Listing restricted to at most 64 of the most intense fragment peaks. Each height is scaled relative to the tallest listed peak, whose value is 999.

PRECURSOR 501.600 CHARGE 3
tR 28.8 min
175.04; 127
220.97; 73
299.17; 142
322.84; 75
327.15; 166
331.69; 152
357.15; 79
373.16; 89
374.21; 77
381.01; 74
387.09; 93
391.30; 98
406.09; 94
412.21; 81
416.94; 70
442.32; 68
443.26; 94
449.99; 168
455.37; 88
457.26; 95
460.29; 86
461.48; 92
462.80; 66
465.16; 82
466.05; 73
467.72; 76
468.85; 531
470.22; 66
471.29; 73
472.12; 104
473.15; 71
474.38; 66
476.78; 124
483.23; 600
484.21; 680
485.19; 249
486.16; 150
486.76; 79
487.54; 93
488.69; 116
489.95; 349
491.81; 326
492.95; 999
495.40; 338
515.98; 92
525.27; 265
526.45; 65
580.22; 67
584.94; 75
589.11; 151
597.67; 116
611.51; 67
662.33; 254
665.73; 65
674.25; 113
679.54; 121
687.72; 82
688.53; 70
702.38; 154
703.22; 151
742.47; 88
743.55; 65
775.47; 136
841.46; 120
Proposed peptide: VGGLKESAVHSQYK (prob. 0.99)
Modified residues: none; Elemental formula: C66H107N19O21; Calculated mass: 1501.7889 Da; Backbone bonds with an ion: 9 of 13; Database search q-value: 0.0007; Protein match: Ribonucleases P/MRP protein subunit POP1 (POP1, Q99575); Residues: 641-654; Order taken from the database: G3-K5, S11-Q12, Y13-K14
Assignments: 525.27 y4; 662.33 y5; 331.69 y5++; 416.94 y7++; 460.29 y8++; 674.25 y12++; 702.38 y13++; 468.85 y13+++; 455.37 b5; 742.47 b8; 841.46 b9; 489.95 b10++; 597.67 b12++; 526.45 y4 iso1

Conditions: Sample origin: Homo sapiens. Proteins were subjected to digestion with trypsin. The spectra come from LTQ Orbitrap Velos, and fragmentation was by CID. Low-resolution MS/MS; allow 0.5 m/z on fragment masses.